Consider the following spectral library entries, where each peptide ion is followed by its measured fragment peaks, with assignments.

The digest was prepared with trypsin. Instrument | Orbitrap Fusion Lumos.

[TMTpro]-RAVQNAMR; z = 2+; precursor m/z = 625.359
616.846 = 100 precursor-NH3++, 1071.549 = 20
239.095 = 13, 175.119 = 13 y1
604.348 = 11, 595.344 = 11
1075.589 = 10 b7, 225.043 = 10
1047.609 = 9 a7, 789.403 = 8 y7
240.095 = 7, 547.309 = 7
1078.565 = 6, 1077.565 = 6
221.084 = 6, 299.061 = 6
226.827 = 6, 1088.579 = 6
616.354 = 5 precursor-H2O++, 472.783 = 5 b6++
226.043 = 5, 295.103 = 5
1089.568 = 5, 1093.607 = 4
538.304 = 4 b7++, 167.055 = 4
458.787 = 4, 1028.542 = 4
944.559 = 4 b6, 608.329 = 4
461.314 = 3 b1, 222.084 = 3
916.572 = 3, 437.266 = 2 b5++
932.479 = 2, 149.045 = 2
873.524 = 2 b5, 500.260 = 2
718.364 = 2 y6, 607.841 = 2
How sure: 0.95

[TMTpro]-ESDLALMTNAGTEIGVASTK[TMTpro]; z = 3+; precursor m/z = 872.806
933.519 = 100 b6, 820.436 = 95 b5
710.436 = 79 y4, 639.399 = 71 y3
675.847 = 62, 866.525 = 62 y6
451.319 = 45 y1, 1064.560 = 42 b7
226.825 = 40, 467.264 = 39
552.367 = 33 y2, 749.398 = 30 b4
410.722 = 25, 636.315 = 24 b3
1165.606 = 17 b8, 583.307 = 16
809.504 = 16 y5, 979.609 = 14 y7
574.301 = 14, 532.784 = 12
1279.644 = 12 b9, 1350.686 = 10 b10
434.258 = 9 b1, 810.896 = 9
737.365 = 8, 801.893 = 8
810.398 = 8, 375.204 = 7
603.377 = 6, 695.847 = 6
1147.602 = 6 b8-H2O, 287.135 = 6 internal TNA
631.323 = 6, 746.373 = 6
410.166 = 6, 1266.724 = 5 y10
1407.713 = 5 b11, 216.097 = 5 internal TN
230.170 = 5, 787.889 = 4
How sure: 0.99

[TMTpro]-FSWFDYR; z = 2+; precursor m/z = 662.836
338.182 = 100 y2, 1163.526 = 25
987.488 = 19 b5, 1169.545 = 17
1167.535 = 14, 175.119 = 10 y1
452.283 = 9 b1, 321.155 = 8 y2-NH3
539.315 = 7 b2, 725.394 = 7 b3
226.822 = 6, 1146.503 = 5
136.076 = 4 Imm-Y, 1152.520 = 3
873.386 = 3 y6, 424.288 = 3 a1
697.399 = 3 a3, 305.215 = 3 intact tag
872.464 = 3 b4, 274.118 = 3 internal SW
206.092 = 2, 230.170 = 2
1151.520 = 2, 1095.498 = 2
436.183 = 2 y3-NH3, 677.398 = 2
786.356 = 2 y5, 844.468 = 2 a4
1092.486 = 2, 707.385 = 2 b3-H2O
451.320 = 2, 583.250 = 1 y4-NH3
1020.456 = 1, 320.171 = 1 y2-H2O
251.102 = 1, 453.208 = 1 y3
546.355 = 1, 536.212 = 1 internal SWFD
233.180 = 1, 348.165 = 1
How sure: 0.99